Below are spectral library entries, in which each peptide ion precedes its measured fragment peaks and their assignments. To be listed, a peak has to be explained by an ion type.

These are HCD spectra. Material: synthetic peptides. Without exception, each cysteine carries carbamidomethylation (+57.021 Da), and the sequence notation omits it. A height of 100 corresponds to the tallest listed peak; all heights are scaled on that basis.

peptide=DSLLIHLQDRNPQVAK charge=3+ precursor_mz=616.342
129.102 14 y1-H2O
147.113 11 y1
175.071 6 a2
199.180 5 LL-CO internal
201.123 11 y2-NH3
203.066 7 b2
227.175 5 LL internal
298.140 26 b3-H2O
316.150 23 b3
406.737 7 y7^2
429.235 24 b4
511.294 14 y13^3
528.280 5 y9^2
542.319 5 b5
548.990 32 y14^3
578.000 25 y15^3
584.826 17 y10^2
610.341 50 parent-H2O^3
653.355 86 b11^2
679.376 5 b6
709.897 100 y12^2
765.906 6 b13^2
766.440 76 y13^2
815.436 14 b14^2
822.984 22 y14^2
850.955 13 b15^2
ID confidence: confident, 99%